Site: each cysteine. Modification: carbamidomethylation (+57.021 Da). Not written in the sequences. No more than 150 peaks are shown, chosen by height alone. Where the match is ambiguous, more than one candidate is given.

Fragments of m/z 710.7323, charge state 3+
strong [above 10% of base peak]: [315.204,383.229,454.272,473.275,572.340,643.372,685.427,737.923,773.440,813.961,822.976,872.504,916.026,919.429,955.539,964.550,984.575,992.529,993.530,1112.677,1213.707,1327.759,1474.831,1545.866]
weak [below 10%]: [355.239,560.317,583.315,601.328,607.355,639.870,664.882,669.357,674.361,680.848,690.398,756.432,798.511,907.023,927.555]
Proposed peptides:
- TTPSVVAFNTKGELLVGTPAK | 0.99
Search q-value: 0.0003; Order not shown by the fragments: G17-T18, P19-A20
Peak assignments: y(3) 315.204, internal-PSVV 383.229, y(5) 473.275, y(6) 572.340, y(12)^2 607.355, y(19)^3 643.372, y(7) 685.427, y(14)^2 737.923, y(15)^2 773.440, y(8) 798.511, y(16)-18^2 813.961, y(16)^2 822.976, y(17)^2 872.504, y(18)-18^2 907.023, y(18)^2 916.026, y(9) 927.555, y(19)-18^2 955.539, y(19)^2 964.550, y(10) 984.575, b(20)^2 992.529, y(11) 1112.677, y(12) 1213.707, y(13) 1327.759, y(14) 1474.831, y(15) 1545.866

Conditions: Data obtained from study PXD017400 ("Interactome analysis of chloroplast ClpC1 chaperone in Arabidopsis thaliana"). Sampled organism(s): Arabidopsis thaliana. Conditions of this sample: material: rosette leaf, StrepTactin affinity eluate. The peptides come from proteins digested with trypsin. Instrument: Q Exactive.